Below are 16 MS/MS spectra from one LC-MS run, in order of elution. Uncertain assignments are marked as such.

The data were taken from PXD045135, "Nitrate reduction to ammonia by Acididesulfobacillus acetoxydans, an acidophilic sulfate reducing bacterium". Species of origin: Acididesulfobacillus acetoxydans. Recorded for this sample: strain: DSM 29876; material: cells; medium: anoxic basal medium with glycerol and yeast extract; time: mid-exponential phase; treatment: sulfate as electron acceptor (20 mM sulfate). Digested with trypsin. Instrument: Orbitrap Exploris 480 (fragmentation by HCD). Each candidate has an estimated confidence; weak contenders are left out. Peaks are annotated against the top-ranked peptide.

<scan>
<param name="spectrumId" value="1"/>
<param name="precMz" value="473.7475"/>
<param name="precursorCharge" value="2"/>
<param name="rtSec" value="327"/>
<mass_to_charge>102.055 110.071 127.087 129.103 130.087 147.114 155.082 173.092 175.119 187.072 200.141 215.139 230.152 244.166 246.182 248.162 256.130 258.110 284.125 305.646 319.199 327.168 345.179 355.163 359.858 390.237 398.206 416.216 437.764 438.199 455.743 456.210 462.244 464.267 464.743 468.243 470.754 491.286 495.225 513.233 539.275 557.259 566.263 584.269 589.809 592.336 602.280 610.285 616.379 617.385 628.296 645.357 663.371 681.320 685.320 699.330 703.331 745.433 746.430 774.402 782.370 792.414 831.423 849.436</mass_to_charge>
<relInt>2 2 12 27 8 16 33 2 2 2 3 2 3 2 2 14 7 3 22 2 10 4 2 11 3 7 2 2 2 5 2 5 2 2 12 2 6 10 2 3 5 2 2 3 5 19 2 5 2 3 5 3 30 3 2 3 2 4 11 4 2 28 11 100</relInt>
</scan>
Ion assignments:
y9+: 849.44
b2+: 155.08
y7+: 663.37
y8+: 792.41
y1-H2O+: 129.10
b3+: 284.13
y6+: 592.34
y1+: 147.11
y2+: 248.16
a2+: 127.09
prec-H2O++: 464.74
b4+: 355.16
y9-H2O+: 831.42
y3+: 319.20
y5+: 491.29
y1-NH3+: 130.09
y4+: 390.24
a3+: 256.13
b5-H2O+: 438.20
b7-H2O+: 610.29
b7+: 628.30
b5+: 456.21
a4+: 327.17
y8-H2O+: 774.40
y2-H2O+: 230.15
b8+: 699.33
b8-H2O+: 681.32
GEA internal: 258.11
y7-H2O+: 645.36
ATTA internal: 345.18
y9-H2O++: 416.22
AT internal: 173.09
immonium E: 102.06
b6+: 557.26
GE internal: 187.07
b9-H2O+: 782.37
Match: PGEATTAATK, 0.99
Theoretical neutral mass: 945.4767 Da
Bond coverage: 9 of 9

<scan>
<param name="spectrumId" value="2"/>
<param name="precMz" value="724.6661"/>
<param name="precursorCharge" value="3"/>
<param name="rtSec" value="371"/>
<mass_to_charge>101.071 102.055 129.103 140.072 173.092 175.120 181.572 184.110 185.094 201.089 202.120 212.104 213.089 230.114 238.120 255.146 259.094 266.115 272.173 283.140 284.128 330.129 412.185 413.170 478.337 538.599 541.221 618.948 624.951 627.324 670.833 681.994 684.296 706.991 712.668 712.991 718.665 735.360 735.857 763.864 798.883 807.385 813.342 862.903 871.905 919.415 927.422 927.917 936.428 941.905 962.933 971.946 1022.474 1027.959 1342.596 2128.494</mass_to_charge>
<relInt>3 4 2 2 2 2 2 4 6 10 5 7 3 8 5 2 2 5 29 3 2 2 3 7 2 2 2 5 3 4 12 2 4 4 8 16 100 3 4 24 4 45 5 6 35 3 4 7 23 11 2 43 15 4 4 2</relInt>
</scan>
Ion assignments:
prec-H2O+++: 718.67
y15++: 807.39
y18++: 971.95
y16++: 871.91
y2+: 272.17
y14++: 763.86
y17++: 936.43
y19++: 1022.47
y12++: 670.83
b18-H2O++: 941.91
AE internal: 201.09
b2+: 230.11
b2-H2O+: 212.10
b4-NH3+: 413.17
y17-NH3++: 927.92
y16-H2O++: 862.90
y7+: 813.34
a2+: 202.12
immonium E: 102.06
y17-H2O++: 927.42
y6+: 684.30
b14-H2O++: 735.86
y11++: 627.32
y13++: 735.36
b4-H2O+: 412.19
b2-NH3+: 213.09
a1+: 101.07
b3-H2O+: 283.14
b3-NH3+: 284.13
AEE internal: 330.13
y1+: 175.12
y2-NH3+: 255.15
TA internal: 173.09
EE internal: 259.09
y18-H2O++: 962.93
Match: QTAEESGESGRVKEEN[-17.0265]GEPR, 0.70

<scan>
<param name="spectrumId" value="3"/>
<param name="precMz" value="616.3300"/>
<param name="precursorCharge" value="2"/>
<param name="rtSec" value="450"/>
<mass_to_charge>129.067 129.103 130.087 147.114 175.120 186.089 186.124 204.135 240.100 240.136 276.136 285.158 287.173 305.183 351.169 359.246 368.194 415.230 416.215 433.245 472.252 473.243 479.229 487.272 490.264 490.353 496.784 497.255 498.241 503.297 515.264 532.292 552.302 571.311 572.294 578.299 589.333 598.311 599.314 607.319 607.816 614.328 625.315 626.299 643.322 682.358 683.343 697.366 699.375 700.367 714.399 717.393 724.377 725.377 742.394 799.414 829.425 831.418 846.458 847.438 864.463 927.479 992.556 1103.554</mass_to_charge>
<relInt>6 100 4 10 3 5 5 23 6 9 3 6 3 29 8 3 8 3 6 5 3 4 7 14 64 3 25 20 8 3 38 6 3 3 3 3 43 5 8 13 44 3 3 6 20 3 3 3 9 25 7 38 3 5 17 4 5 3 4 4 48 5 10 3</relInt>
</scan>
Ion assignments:
y1-H2O+: 129.10
y5+: 490.26
y8+: 864.46
prec-NH3++: 607.82
y6+: 589.33
b4+: 515.26
y7+: 717.39
y3+: 305.18
y7-NH3+: 700.37
y9++: 496.78
y2+: 204.14
b4-H2O+: 497.26
b5+: 643.32
b6+: 742.39
a4+: 487.27
prec-H2O++: 607.32
y1+: 147.11
y9+: 992.56
b4-NH3+: 498.24
b3+: 368.19
b3-NH3+: 351.17
a6+: 714.40
b5-NH3+: 626.30
QVG internal: 285.16
y4-NH3+: 416.22
QKFQ internal: 532.29
b2+: 240.10
GQ internal: 186.09
b8+: 927.48
y4+: 433.25
y2-H2O+: 186.12
y8-H2O+: 846.46
y1-NH3+: 130.09
b7+: 799.41
y5-NH3+: 473.24
y8-NH3+: 847.44
b6-H2O+: 724.38
y5-H2O+: 472.25
KFQV internal: 503.30
y3-H2O+: 287.17
y4-H2O+: 415.23
y10-NH3++: 552.30
b5-H2O+: 625.32
FQ internal: 276.14
Match: [-18.0106]-EQKFQVGQTGK, 0.75

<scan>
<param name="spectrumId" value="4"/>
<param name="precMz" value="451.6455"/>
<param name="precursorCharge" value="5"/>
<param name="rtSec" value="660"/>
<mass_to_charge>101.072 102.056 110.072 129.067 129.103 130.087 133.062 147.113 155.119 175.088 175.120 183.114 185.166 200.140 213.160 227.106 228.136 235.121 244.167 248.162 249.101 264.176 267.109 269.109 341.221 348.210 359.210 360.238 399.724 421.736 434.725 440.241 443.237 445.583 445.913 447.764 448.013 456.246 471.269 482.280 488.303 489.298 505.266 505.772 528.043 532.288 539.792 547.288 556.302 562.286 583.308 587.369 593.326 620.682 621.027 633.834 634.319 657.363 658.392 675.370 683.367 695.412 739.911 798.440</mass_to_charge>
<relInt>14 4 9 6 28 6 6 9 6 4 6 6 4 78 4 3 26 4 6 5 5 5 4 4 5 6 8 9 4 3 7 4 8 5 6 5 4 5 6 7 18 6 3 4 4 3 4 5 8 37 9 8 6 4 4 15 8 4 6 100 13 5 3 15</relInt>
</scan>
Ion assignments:
y4+: 488.30
a2+: 101.07
y3+: 360.24
immonium H: 110.07
y5+: 587.37
y1+: 175.12
y10++: 593.33
y6+: 658.39
b2+: 129.07
y4-NH3+: 471.27
immonium E: 102.06
y19^5: 440.24
y11++: 657.36
y16+++: 620.68
Match: GAEHPHLAQKPEVW[+15.9949]AVQGKR, 0.35

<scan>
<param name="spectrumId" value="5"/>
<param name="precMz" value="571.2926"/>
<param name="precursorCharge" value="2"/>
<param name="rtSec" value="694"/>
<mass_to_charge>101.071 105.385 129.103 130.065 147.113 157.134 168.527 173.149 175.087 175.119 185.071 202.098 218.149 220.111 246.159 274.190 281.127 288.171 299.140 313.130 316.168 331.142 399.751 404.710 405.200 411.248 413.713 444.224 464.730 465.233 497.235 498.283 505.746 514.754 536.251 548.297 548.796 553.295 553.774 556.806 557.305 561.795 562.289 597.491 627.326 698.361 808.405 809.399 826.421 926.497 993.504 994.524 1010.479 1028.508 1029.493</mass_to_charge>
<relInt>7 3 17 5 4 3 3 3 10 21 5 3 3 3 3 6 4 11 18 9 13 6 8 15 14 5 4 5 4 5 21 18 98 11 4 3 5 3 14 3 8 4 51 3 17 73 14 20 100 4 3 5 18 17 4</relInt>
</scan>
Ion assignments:
y7+: 826.42
y8-H2O++: 505.75
y6+: 698.36
prec-H2O++: 562.29
y1+: 175.12
y7-NH3+: 809.40
y4+: 498.28
y8-H2O+: 1010.48
y8+: 1028.51
y5+: 627.33
y7-H2O++: 404.71
y7-H2O+: 808.41
y7-NH3++: 405.20
b2+: 316.17
a2+: 288.17
y8++: 514.75
immonium Q: 101.07
y2+: 274.19
W[+15.9949]Q internal: 331.14
y3+: 411.25
b3+: 444.22
y7++: 413.71
Match: IW[+15.9949]QAESHVR, 0.90
Theoretical neutral mass: 1140.5676 Da
Bond coverage: 8 of 8

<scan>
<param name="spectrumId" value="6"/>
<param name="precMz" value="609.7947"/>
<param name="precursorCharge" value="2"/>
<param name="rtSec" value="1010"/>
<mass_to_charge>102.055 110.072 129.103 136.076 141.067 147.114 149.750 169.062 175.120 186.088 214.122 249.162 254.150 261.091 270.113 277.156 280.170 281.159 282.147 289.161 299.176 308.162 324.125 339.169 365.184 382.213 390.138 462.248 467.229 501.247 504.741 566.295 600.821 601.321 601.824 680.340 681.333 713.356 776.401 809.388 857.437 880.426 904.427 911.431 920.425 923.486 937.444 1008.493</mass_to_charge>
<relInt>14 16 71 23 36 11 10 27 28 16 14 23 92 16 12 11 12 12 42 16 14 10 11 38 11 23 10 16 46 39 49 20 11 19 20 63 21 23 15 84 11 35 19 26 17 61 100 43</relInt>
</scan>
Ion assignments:
y8+: 937.44
a3+: 254.15
y6+: 809.39
y5+: 680.34
y3+: 467.23
b3+: 282.15
b4+: 339.17
a2+: 141.07
y7+: 880.43
y1+: 175.12
b2+: 169.06
immonium Y: 136.08
y4+: 566.30
y8-NH3+: 920.43
NV internal: 214.12
immonium E: 102.06
Match: N[-17.0265]ALGAENVYER, 0.65

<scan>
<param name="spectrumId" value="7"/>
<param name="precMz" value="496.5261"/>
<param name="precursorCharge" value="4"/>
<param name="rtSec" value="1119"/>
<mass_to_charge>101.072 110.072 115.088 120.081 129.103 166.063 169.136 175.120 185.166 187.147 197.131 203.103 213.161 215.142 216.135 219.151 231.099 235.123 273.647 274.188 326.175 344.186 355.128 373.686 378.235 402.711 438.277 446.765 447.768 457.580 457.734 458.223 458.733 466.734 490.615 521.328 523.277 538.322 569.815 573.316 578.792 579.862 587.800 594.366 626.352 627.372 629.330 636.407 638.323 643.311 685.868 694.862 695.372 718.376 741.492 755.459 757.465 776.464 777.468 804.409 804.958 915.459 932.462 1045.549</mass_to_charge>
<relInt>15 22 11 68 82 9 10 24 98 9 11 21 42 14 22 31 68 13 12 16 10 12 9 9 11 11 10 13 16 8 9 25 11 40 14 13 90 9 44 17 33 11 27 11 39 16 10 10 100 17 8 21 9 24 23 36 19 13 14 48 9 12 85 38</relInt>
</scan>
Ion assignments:
immonium F: 120.08
y11++: 569.82
y12++: 626.35
y8+: 755.46
a2+: 219.15
immonium H: 110.07
immonium Q: 101.07
y9++: 446.77
y8++: 378.24
Match: VFQENIIM[+15.9949]VHPAVKGGRA at M+1, 0.55

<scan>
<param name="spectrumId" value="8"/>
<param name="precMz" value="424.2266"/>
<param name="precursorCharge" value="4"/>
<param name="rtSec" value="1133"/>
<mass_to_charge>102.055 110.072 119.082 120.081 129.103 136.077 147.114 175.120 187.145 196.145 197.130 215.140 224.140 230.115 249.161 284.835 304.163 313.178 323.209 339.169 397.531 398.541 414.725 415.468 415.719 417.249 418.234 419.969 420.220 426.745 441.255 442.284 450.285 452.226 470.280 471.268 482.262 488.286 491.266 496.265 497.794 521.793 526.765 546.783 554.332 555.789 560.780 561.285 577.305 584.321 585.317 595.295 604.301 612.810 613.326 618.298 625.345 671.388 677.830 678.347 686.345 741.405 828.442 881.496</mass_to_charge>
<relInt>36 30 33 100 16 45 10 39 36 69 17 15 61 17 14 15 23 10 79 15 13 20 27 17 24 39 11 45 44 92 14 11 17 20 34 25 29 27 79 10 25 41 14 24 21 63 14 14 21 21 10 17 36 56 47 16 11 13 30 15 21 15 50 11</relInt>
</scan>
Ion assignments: no assignments
Match: unidentified

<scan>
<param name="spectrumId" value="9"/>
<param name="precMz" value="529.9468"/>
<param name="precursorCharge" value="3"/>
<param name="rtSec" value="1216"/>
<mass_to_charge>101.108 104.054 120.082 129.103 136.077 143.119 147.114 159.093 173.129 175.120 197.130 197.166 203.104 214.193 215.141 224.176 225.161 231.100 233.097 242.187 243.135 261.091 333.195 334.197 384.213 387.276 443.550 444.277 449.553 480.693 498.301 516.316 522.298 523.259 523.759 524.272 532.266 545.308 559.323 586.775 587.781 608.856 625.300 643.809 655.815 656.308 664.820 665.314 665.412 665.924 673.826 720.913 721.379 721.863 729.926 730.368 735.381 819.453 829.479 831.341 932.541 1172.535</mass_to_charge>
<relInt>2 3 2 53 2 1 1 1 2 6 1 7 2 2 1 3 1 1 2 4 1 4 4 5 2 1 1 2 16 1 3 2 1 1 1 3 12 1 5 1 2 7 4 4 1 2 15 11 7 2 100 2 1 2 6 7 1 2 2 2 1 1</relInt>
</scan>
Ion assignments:
y13++: 673.83
y13+++: 449.55
y13-H2O++: 664.82
y10++: 532.27
y13-NH3++: 665.31
y14++: 730.37
y1+: 175.12
y12++: 625.30
b2+: 242.19
prec-NH3+++: 524.27
b2-H2O+: 224.18
a1+: 101.11
a2+: 214.19
y11-H2O++: 587.78
b2-NH3+: 225.16
y10-H2O++ 13C: 523.76
y3+: 387.28
y10-H2O++: 523.26
Match: KIPGEPAAAAQELVR plus a calcium ion in place of two protons (+37.947 Da), site not determined, 0.40

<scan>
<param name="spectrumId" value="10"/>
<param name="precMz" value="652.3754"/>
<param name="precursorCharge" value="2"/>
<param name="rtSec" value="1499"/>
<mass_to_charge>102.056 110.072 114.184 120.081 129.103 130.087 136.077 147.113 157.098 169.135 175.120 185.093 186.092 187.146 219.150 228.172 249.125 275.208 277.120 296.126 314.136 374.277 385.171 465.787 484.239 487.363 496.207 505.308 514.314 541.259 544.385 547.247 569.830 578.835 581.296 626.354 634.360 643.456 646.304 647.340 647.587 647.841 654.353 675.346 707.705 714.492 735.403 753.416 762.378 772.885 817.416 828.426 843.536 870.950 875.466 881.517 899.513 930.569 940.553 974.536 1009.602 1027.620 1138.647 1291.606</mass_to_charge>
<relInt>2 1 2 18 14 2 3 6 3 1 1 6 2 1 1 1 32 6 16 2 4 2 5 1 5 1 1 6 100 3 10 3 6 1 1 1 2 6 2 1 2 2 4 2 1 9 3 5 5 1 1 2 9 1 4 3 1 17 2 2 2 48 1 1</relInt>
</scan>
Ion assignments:
y10++: 514.31
y10+: 1027.62
a2+: 249.13
immonium F: 120.08
y9+: 930.57
b2+: 277.12
y1-H2O+: 129.10
y5+: 544.39
y8+: 843.54
y7+: 714.49
PS internal: 185.09
y11-H2O++: 569.83
y1+: 147.11
y6+: 643.46
y2+: 275.21
y10-H2O++: 505.31
PSEA internal: 385.17
PSEAV internal: 484.24
EPS internal: 314.14
VG internal: 157.10
y3+: 374.28
EPS-H2O internal: 296.13
immonium E: 102.06
y10-H2O+: 1009.60
y1-NH3+: 130.09
y4+: 487.36
y11++: 578.84
y9++: 465.79
y11-H2O+: 1138.65
VK internal: 228.17
Match: FEPSEAVGIVKK, 0.90
Theoretical neutral mass: 1302.7184 Da
Bond coverage: 11 of 11

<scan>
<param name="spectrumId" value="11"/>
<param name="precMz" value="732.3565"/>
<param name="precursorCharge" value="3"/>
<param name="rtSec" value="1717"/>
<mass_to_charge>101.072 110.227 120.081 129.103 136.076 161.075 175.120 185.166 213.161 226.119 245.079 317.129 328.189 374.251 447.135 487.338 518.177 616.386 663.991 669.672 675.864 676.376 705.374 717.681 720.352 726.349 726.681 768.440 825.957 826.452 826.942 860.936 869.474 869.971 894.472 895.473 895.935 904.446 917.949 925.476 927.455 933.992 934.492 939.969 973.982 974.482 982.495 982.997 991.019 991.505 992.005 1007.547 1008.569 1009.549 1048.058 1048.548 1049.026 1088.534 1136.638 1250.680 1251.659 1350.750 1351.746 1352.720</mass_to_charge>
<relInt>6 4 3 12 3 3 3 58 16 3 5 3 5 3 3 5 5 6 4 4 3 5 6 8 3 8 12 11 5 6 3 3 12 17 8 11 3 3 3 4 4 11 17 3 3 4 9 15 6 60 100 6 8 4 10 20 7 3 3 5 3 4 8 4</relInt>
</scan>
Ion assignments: no assignments
Match: no peptide assigned

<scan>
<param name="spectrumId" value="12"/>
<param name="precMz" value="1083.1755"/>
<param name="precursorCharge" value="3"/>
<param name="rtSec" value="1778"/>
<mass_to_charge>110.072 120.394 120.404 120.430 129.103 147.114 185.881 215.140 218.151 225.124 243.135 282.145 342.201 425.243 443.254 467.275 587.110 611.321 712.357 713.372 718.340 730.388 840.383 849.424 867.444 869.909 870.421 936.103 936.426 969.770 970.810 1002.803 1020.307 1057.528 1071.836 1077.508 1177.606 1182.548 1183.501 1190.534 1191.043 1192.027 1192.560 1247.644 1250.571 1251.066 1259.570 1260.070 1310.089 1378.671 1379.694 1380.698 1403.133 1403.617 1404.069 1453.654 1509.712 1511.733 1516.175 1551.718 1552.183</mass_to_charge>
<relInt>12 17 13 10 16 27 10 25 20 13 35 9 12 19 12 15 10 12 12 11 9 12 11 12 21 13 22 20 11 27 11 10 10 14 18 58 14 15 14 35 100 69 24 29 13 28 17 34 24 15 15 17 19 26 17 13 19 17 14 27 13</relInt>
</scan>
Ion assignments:
y21++: 1191.04
prec-NH3+++: 1077.51
b2+: 243.14
y22++ 13C: 1260.07
y11+: 1247.64
y22-NH3++: 1251.07
y1+: 147.11
a2+: 215.14
y23++: 1310.09
y15++: 870.42
b7+: 867.44
y2+: 218.15
y24++: 1403.13
b4-H2O+: 425.24
y13+: 1509.71
y22++: 1259.57
y1-H2O+: 129.10
y12+: 1378.67
b2-H2O+: 225.12
y25++: 1453.65
y22-H2O++: 1250.57
b4+: 443.25
b5-H2O+: 611.32
b6-H2O+: 712.36
immonium H: 110.07
b7-H2O+: 849.42
b6+: 730.39
b3+: 342.20
Match: ELVTWTHPANDEDTQ[+0.9840]MMAEDNLRMSLAK, 0.50; alternatively ELVTWTHPANDEDTQMMAEDN[+0.9840]LRMSLAK, 0.20; alternatively ELVTWTHPAN[+0.9840]DEDTQMMAEDNLRMSLAK, 0.10

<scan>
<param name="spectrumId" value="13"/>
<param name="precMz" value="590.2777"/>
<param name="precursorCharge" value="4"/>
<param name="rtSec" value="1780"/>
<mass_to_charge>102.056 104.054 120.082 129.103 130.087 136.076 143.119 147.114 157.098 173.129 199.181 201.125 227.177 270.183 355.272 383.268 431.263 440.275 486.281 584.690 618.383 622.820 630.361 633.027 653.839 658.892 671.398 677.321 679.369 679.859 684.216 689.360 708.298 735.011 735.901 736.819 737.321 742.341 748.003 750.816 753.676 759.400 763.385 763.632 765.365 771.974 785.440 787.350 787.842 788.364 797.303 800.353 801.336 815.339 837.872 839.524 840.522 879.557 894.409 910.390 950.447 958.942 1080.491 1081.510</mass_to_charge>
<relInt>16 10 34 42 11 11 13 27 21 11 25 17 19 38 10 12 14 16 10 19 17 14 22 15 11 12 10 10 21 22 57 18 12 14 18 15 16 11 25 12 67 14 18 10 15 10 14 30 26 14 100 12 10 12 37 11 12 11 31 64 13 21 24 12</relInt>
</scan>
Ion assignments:
a2+: 129.10
y16++: 837.87
immonium F: 120.08
y17++: 894.41
y15++: 787.35
y1+: 147.11
y6+: 630.36
b2+: 157.10
y18++: 958.94
immonium E: 102.06
y4+: 431.26
b12-NH3+: 1081.51
y1-NH3+: 130.09
immonium M: 104.05
Match: VGGDLELTGGQAMFGQEAQNGIK + a calcium ion in place of two protons (+37.947 Da) (site open), 0.40

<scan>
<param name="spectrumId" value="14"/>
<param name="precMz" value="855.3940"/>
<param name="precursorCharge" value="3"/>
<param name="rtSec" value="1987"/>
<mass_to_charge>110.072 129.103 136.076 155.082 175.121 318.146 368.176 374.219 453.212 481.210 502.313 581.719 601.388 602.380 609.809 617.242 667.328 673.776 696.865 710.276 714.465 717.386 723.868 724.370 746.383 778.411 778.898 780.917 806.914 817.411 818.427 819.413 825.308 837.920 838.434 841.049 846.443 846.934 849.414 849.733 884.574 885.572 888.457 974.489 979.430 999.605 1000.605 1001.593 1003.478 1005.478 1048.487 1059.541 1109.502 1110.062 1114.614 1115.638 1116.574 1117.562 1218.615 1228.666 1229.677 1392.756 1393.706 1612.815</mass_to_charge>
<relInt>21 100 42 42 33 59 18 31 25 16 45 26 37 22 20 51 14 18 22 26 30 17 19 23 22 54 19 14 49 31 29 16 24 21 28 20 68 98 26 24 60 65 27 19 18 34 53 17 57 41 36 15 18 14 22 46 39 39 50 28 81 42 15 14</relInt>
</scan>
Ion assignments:
y8+: 846.44
b10++: 617.24
y11+: 1218.62
y18++: 1048.49
y1+: 175.12
b9++: 581.72
immonium H: 110.07
y11++: 609.81
y9+: 974.49
b3+: 368.18
b11++: 673.78
y7+: 717.39
Match: MVHTPWNEEAIPFQEAAEIGTR plus a calcium ion in place of two protons (+37.947 Da), site not determined, 0.40

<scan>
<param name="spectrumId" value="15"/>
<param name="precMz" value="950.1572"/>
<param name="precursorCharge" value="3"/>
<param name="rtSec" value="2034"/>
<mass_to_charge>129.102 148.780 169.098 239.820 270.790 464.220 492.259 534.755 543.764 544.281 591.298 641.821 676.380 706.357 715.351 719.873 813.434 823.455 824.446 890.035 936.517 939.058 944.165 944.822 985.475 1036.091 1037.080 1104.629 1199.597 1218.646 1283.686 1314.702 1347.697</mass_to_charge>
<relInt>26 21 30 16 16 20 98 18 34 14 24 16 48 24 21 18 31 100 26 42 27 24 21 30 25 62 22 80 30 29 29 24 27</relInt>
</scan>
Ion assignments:
y7+: 823.46
y4+: 492.26
y10+: 1104.63
y6+: 676.38
b10++: 543.76
b7+: 813.43
PA internal: 169.10
b11+: 1199.60
y11+: 1218.65
y8+: 936.52
y12+: 1347.70
b9+: 985.48
b11-H2O++: 591.30
b13-H2O++: 706.36
b13++: 715.35
b10-H2O++: 534.76
b12-H2O++: 641.82
Match: NVRDTQVGDTITEAENPALFALPGYR at M+1, 0.90
Theoretical neutral mass: 2846.4199 Da
Bond coverage: 12 of 25

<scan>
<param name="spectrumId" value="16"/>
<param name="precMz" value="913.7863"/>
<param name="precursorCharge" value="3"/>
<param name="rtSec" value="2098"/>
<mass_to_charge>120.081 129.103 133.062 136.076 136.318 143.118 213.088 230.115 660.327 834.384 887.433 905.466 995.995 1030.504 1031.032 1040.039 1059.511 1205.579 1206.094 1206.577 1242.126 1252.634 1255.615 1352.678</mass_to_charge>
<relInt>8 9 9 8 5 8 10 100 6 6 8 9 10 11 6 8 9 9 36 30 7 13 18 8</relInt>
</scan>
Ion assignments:
y2+: 230.12
y24-NH3++: 1255.62
b21-NH3++: 1030.50
y2-NH3+: 213.09
b24++: 1205.58
y1+: 133.06
y9-H2O+: 887.43
immonium F: 120.08
immonium Y: 136.08
Match: GGPEYRDGKLMFPGGTGLGVSFADVPN at M+1, 0.20; alternatively GGPEYR[+0.9840]DGKLMFPGGTGLGVSFADVPN, 0.05